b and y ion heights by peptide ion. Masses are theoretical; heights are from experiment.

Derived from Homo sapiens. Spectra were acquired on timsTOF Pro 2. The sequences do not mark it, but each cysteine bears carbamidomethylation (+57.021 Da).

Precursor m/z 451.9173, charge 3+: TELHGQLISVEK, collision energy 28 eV
  231.098 ... 185 = b2
  276.155 ... 278 = y2
  333.664 ... 258 = b6^2+
  344.182 ... 298 = b3
  375.224 ... 411 = y3
  437.256 ... 397 = y8^2+
  462.256 ... 1000 = y4
  481.241 ... 199 = b4
  490.264 ... 146 = b9^2+
  505.785 ... 285 = y9^2+
  538.262 ... 245 = b5
  575.340 ... 470 = y5
  626.848 ... 252 = y11^2+
  666.321 ... 609 = b6
  779.405 ... 139 = b7
  816.483 ... 152 = y7
  873.504 ... 159 = y8
  1010.563 ... 179 = y9

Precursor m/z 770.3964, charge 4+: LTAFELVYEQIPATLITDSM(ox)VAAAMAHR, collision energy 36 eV
  312.178 ... 647 = y2
  383.215 ... 882 = y3
  514.255 ... 309 = y4
  562.287 ... 353 = b5
  585.293 ... 309 = y5
  588.268 ... 603 = y11^2+
  638.792 ... 662 = y12^2+
  656.330 ... 309 = y6
  675.371 ... 162 = b6
  695.334 ... 338 = y13^2+
  727.367 ... 323 = y7
  751.876 ... 485 = y14^2+
  774.440 ... 559 = b7
  802.400 ... 1000 = y15^2+
  886.445 ... 882 = y17^2+
  942.987 ... 647 = y18^2+
  1066.546 ... 368 = b9
  1276.577 ... 515 = y12

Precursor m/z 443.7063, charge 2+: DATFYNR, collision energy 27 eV
  288.119 ... 223 = b3
  289.162 ... 146 = y2
  435.187 ... 136 = b4
  452.225 ... 770 = y3
  599.294 ... 1000 = y4
  700.341 ... 346 = y5
  771.378 ... 149 = y6

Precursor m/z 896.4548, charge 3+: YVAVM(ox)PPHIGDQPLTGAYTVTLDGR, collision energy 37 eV
  232.140 ... 403 = y2
  263.139 ... 386 = b2
  334.176 ... 1000 = b3
  347.167 ... 437 = y3
  433.245 ... 563 = b4
  460.251 ... 420 = y4
  512.768 ... 529 = b9^2+
  526.772 ... 269 = y10^2+
  561.299 ... 353 = y5
  577.296 ... 84 = y11^2+
  580.280 ... 445 = b5
  660.367 ... 328 = y6
  662.821 ... 555 = b12^2+
  682.364 ... 471 = y13^2+
  711.348 ... 395 = b13^2+
  746.394 ... 361 = y14^2+
  761.415 ... 193 = y7
  767.890 ... 605 = b14^2+
  818.414 ... 193 = b15^2+
  882.443 ... 395 = b17^2+
  911.444 ... 202 = b8
  924.479 ... 84 = y8
  963.975 ... 244 = b18^2+
  995.516 ... 210 = y9
  1006.016 ... 513 = y19^2+
  1052.537 ... 84 = y10
  1054.542 ... 412 = y20^2+
  1064.033 ... 84 = b20^2+
  1128.060 ... 395 = y21^2+
  1153.585 ... 378 = y11
  1171.099 ... 92 = b22^2+
  1213.113 ... 277 = y23^2+
  1324.635 ... 177 = b12

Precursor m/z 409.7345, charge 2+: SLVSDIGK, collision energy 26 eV
  204.134 ... 233 = y2
  317.218 ... 753 = y3
  387.224 ... 67 = b4
  432.245 ... 153 = y4
  519.277 ... 540 = y5
  618.346 ... 1000 = y6
  672.356 ... 213 = b7

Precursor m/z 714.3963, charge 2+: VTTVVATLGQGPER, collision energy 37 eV
  302.171 ... 516 = b3
  401.239 ... 624 = b4
  458.236 ... 419 = y4
  500.308 ... 527 = b5
  586.294 ... 290 = y5
  643.316 ... 1000 = y6
  672.393 ... 129 = b7
  756.400 ... 473 = y7
  857.448 ... 882 = y8
  928.485 ... 602 = y9
  1027.553 ... 516 = y10
  1027.578 ... 441 = b11
  1126.621 ... 333 = y11

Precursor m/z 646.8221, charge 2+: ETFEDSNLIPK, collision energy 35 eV
  231.098 ... 300 = b2
  244.166 ... 973 = y2
  357.250 ... 236 = y3
  378.166 ... 82 = b3
  470.334 ... 233 = y4
  507.209 ... 91 = b4
  584.377 ... 194 = y5
  622.235 ... 142 = b5
  671.409 ... 548 = y6
  709.268 ... 112 = b6
  786.436 ... 1000 = y7
  823.310 ... 112 = b7
  915.478 ... 706 = y8
  936.395 ... 418 = b8
  1049.479 ... 73 = b9
  1062.547 ... 400 = y9
  1163.594 ... 115 = y10

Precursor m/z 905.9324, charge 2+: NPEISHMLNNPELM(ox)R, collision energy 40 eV
  341.146 ... 338 = b3
  435.238 ... 520 = y3
  454.230 ... 1000 = b4
  541.262 ... 130 = b5
  661.334 ... 338 = y5
  809.361 ... 143 = b7
  889.420 ... 130 = y7
  922.445 ... 390 = b8
  1036.488 ... 442 = b9

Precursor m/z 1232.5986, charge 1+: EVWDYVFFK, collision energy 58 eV
  294.181 ... 397 = y2
  415.198 ... 156 = b3
  441.250 ... 901 = y3
  530.225 ... 1000 = b4
  540.318 ... 532 = y4
  693.288 ... 284 = b5
  703.381 ... 475 = y5
  792.356 ... 496 = b6
  818.408 ... 241 = y6
  939.425 ... 390 = b7
  1004.488 ... 71 = y7
  1086.493 ... 156 = b8

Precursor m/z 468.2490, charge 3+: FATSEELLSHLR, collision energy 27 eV
  219.113 ... 175 = b2
  256.651 ... 232 = y4^2+
  288.203 ... 194 = y2
  313.193 ... 179 = y5^2+
  369.735 ... 99 = y6^2+
  425.262 ... 384 = y3
  434.256 ... 369 = y7^2+
  498.777 ... 160 = y8^2+
  512.294 ... 582 = y4
  542.293 ... 407 = y9^2+
  592.817 ... 255 = y10^2+
  625.378 ... 1000 = y5
  628.336 ... 274 = y11^2+
  738.462 ... 612 = y6
  778.362 ... 125 = b7
  867.505 ... 312 = y7
  996.547 ... 198 = y8
  1083.579 ... 224 = y9
  1184.627 ... 38 = y10

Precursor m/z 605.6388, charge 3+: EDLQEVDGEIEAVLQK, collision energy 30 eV
  275.171 ... 293 = y2
  279.684 ... 192 = y5^2+
  358.161 ... 131 = b3
  388.255 ... 273 = y3
  400.747 ... 247 = y7^2+
  486.219 ... 470 = b4
  487.324 ... 247 = y4
  558.361 ... 1000 = y5
  615.262 ... 505 = b5
  687.404 ... 338 = y6
  714.330 ... 172 = b6
  800.488 ... 212 = y7
  829.357 ... 121 = b7
  886.379 ... 197 = b8
  986.552 ... 131 = y9
  1015.421 ... 116 = b9

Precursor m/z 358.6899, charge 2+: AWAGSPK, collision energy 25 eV
  244.166 ... 262 = y2
  258.124 ... 186 = b2
  329.161 ... 79 = b3
  331.198 ... 107 = y3
  388.219 ... 198 = y4
  459.256 ... 1000 = y5
  645.336 ... 104 = y6